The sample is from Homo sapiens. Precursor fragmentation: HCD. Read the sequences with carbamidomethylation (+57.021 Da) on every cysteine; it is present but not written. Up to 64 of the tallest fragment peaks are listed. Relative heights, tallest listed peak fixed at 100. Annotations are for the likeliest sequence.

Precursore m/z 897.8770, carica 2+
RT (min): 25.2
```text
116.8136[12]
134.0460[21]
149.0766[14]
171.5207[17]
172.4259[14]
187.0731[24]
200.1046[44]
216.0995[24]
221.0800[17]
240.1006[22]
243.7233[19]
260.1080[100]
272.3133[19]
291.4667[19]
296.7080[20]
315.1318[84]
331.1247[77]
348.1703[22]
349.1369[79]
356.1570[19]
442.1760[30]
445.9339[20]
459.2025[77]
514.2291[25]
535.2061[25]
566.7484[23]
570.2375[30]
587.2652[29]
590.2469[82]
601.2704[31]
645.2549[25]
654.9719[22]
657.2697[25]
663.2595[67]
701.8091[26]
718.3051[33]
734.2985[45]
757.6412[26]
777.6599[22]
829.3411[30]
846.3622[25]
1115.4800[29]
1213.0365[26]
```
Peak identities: 134.05: y(1) | 221.08: y(2) | 349.14: y(3) | 535.21: y(5) | 663.26: y(6) | 734.30: y(7) | 260.11: b(2) | 459.20: b(4) | 590.25: b(5) | 718.31: b(6) | 846.36: b(7) | 331.12: y(3)-H2O | 645.25: y(6)-H2O | 442.18: b(4)-NH3 | 829.34: b(7)-NH3 | 1115.48: b(10)-NH3 | 187.07: internal GE | 200.10: internal QA | 216.10: internal QS | 315.13: internal QGE
Peptide matches:
* MQAQMQQSQAQGEQSD [99%]
Modifications: none; Backbone bonds with an ion: 11 of 15; Protein: Septin-1 (SEPTIN1, Q8WYJ6); Measured neutral mass: 1793.739 Da; Stretches of unproven order: M1-Q2, A3-Q4, S8-Q9, G12-E13